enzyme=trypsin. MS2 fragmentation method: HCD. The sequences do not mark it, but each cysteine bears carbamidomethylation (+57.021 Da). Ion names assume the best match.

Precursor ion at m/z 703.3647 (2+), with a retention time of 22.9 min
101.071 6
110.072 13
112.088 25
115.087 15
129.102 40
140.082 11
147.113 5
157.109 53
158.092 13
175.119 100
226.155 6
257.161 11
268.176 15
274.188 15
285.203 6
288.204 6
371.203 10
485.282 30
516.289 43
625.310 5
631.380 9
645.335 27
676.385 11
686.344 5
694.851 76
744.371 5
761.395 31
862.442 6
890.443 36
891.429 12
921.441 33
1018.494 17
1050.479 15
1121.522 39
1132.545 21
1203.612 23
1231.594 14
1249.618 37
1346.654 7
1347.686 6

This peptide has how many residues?
It has 11 residues.

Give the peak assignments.
175.119: y1 | 274.188: y2 | 516.289: y4 | 645.335: y5 | 921.441: y7 | 1050.479: y8 | 1121.522: y9 | 1249.618: y10 | 625.310: y10++ | 285.203: b2 | 485.282: b4 | 761.395: b6 | 890.443: b7 | 1018.494: b8 | 1132.545: b9 | 157.109: y1-H2O | 158.092: y1-NH3 | 257.161: y2-NH3 | 371.203: y3-NH3 | 268.176: b2-NH3 | 744.371: b6-NH3 | 862.442: a7 | 694.851: precursor-NH3++ | 101.071: imm(Q) | 112.088: imm(R-NH3)

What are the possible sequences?
  RKAEFEEQNVR | 99%

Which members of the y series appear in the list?
y1, y2, y4, y5, y7, y8, y9 and y10.

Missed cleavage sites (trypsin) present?
2 missed: after R1 and K2.

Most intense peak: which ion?
The peak at m/z 175.119 comes from y1, that is, the last residue (R), charge 1+.

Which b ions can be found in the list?
b2, b4, b6, b7, b8 and b9.